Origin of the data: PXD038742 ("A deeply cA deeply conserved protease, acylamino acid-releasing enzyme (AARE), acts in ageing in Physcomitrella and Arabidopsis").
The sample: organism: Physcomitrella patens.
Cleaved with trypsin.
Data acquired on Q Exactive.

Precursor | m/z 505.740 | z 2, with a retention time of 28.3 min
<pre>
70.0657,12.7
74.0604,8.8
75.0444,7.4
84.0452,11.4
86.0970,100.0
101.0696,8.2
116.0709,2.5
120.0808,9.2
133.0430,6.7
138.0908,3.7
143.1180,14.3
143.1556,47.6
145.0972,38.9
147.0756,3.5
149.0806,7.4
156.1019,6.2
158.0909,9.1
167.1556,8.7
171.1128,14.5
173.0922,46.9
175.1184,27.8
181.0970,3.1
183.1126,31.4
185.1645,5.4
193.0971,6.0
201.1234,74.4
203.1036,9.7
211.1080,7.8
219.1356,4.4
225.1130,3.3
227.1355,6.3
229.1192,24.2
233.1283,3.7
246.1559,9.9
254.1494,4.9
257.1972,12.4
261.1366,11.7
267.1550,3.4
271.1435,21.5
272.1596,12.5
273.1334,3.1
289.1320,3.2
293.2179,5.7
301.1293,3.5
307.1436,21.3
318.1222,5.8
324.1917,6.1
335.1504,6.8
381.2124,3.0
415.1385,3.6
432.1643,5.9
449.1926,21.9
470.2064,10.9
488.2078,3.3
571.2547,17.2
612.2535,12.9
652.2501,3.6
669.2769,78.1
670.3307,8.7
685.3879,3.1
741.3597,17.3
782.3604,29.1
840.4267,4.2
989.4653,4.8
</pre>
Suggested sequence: EVIGYNC(cam)R (firm)
Modified residues: carbamidomethylation on C7
Chemical formula: C42H67N13O14S
Calculated mass: 1009.4651 Da
Backbone bonds with an ion: 6 of 7
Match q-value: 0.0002
Precursor neutral mass: 1009.465 Da
Residues whose order the peaks leave open: E1-V2
Fragment assignments: {"E-H2O immonium": 84.0452, "L/I immonium": 86.0970, "C(cam) immonium": 133.0430, "internal-IG-CO": 143.1180, "y1-NH3": 158.0909, "internal-IG": 171.1128, "y1": 175.1184, "a2": 201.1234, "b2-H2O": 211.1080, "b2": 229.1192, "y2-NH3": 318.1222, "b3-H2O": 324.1917, "y2": 335.1504, "b4-H2O": 381.2124, "y3-NH3": 432.1643, "y3": 449.1926, "y4": 612.2535, "y5-NH3": 652.2501, "y5": 669.2769, "y6": 782.3604}